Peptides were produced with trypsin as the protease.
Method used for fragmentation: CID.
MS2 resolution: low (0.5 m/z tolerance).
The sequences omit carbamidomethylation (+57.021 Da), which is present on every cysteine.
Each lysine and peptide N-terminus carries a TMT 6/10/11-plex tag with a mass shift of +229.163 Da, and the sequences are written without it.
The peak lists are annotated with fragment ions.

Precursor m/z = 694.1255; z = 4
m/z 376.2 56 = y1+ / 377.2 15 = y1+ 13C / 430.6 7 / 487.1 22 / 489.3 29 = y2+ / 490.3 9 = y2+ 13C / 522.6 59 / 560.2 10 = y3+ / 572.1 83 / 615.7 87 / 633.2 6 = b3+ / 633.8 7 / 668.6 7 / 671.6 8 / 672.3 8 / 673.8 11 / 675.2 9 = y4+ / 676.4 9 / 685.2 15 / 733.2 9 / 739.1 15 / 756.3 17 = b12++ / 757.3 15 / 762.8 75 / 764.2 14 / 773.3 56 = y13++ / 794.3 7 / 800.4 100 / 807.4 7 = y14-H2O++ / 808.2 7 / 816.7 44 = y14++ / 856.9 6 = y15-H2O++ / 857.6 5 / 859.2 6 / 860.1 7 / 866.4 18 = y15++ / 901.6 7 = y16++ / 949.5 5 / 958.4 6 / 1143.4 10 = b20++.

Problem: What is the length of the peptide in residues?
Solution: Length: 22 residues.

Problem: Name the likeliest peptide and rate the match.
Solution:
1) ENCLILAVSPANSDLANSDALK - 0.99

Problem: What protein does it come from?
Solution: Dynamin-1 (Dnm1, P39053), residues 167 to 188.